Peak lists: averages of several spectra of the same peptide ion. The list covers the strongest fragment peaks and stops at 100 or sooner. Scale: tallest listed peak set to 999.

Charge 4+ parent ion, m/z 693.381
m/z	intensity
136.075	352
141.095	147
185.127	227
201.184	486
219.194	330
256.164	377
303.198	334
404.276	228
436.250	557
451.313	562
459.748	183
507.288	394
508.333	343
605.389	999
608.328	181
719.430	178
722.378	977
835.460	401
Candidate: [+304.2054]-MATNLTDQFAALAALSQNPGK[+304.2054]
Conf.: 90%
Mods: an iTRAQ 8-plex tag on the N-terminus and an iTRAQ 8-plex tag on K21; Formula: C107[13C]14H200N32[15N]2O37S; Organism: Arabidopsis thaliana
Peaks accounted for: 185.127 is int(AL), 256.164 is int(AAL), 303.198 is y3++, 436.250 is b1, 451.313 is y1, 507.288 is b2, 508.333 is y2, 605.389 is y3, 608.328 is b3, 719.430 is y4, 722.378 is b4, 835.460 is b5

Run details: The biological source of the sample is Arabidopsis thaliana. Fragmentation was done with HCD.